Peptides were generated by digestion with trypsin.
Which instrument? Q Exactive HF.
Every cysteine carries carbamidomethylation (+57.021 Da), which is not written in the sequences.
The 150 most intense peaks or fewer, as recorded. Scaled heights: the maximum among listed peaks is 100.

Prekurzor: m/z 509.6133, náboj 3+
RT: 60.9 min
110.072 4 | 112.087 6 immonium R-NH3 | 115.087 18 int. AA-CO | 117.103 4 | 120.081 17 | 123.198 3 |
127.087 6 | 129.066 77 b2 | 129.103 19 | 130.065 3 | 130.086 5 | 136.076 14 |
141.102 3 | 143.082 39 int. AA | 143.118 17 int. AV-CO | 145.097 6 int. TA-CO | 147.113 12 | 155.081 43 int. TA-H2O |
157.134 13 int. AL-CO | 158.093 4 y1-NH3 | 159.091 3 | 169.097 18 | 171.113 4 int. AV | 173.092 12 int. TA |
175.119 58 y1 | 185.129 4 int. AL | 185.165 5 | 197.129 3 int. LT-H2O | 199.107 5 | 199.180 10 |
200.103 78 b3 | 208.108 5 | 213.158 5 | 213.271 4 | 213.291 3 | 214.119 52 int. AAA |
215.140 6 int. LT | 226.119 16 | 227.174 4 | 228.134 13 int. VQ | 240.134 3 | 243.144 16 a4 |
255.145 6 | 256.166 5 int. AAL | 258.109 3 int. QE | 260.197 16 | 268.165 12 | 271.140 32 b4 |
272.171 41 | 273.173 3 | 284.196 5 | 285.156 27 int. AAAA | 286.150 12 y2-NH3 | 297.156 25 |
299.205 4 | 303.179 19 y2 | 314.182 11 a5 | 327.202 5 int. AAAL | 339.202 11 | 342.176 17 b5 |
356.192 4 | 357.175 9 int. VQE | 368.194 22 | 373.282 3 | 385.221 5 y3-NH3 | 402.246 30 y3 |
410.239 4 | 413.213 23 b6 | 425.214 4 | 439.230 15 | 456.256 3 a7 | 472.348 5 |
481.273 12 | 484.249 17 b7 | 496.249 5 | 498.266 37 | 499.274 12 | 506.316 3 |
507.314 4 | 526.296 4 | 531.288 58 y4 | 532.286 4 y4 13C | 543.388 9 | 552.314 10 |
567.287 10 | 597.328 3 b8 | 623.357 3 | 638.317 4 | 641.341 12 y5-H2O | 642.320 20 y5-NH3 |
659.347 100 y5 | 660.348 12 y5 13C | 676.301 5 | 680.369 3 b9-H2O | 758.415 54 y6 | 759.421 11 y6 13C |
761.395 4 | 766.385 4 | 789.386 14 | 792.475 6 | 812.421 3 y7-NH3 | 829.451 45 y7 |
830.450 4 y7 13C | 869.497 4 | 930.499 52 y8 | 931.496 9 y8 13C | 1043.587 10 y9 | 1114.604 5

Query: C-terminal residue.
Residue: arginine (R).

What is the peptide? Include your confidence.
1. GAAAAAALTAVQEVQR (0.99)

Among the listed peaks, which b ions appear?
b2, b3, b4, b5, b6, b7 and b8.